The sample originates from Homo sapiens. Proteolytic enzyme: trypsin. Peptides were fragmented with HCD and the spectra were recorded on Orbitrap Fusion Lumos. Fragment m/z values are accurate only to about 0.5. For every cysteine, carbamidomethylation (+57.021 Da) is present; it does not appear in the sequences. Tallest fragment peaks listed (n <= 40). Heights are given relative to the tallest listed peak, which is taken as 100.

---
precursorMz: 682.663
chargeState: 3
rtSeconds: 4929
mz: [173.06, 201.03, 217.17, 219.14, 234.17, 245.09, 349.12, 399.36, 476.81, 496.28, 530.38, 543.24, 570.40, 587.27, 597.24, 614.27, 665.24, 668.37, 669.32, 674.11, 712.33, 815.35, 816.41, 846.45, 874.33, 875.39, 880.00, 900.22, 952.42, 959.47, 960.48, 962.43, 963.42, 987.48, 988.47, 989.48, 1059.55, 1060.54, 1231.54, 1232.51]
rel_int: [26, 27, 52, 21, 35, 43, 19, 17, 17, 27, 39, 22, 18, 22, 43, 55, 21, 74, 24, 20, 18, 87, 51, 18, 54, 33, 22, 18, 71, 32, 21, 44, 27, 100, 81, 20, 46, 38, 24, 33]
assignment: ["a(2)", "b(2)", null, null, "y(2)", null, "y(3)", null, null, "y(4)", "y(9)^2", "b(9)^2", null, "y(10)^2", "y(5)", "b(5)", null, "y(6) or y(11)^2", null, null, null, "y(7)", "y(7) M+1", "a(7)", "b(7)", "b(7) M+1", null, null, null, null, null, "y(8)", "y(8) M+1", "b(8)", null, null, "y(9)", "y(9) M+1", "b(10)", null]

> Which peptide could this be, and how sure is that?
{"AEEFHPYIPFFATFDSK": "near certain"}